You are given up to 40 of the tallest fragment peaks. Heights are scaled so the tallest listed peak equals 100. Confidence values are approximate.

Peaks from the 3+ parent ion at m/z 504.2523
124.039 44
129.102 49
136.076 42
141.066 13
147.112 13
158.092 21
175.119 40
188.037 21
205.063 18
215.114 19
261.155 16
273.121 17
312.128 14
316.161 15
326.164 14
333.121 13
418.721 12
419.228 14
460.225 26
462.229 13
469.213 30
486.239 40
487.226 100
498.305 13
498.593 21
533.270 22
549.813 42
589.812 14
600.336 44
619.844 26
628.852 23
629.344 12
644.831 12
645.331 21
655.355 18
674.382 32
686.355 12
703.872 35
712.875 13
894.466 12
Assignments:
- y1, 147.112
- y2, 261.155
- y6, 674.382
- y7²⁺, 419.228
- y8, 894.466
- y10²⁺, 533.270
- y11²⁺, 589.812
- b2, 205.063
- b3, 333.121
- y1-H2O, 129.102
- y5-NH3, 600.336
- y12-H2O²⁺, 644.831
- y12-NH3²⁺, 645.331
- b2-CH4SO, 141.066
- immonium Y, 136.076
Best candidate: GM[+15.9949]QLGNGYGDLKNK
Match confidence: 0.90
PTMs: oxidation on M2
Calculated mass: 1509.7246 Da
Precursor neutral mass: 1509.735 Da
Order taken from the database: G1-M2, G5-N6, G9-K12

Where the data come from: Material from Akkermansia muciniphila ATCC BAA-835 was analysed. Sample details: strain: MucT (ATCC BAA-835); material: cells; medium: basal medium; treatment: vehicle control; time: 12 h. Cleaved with trypsin. The instrument was Orbitrap Exploris 480, and the fragmentation method was HCD.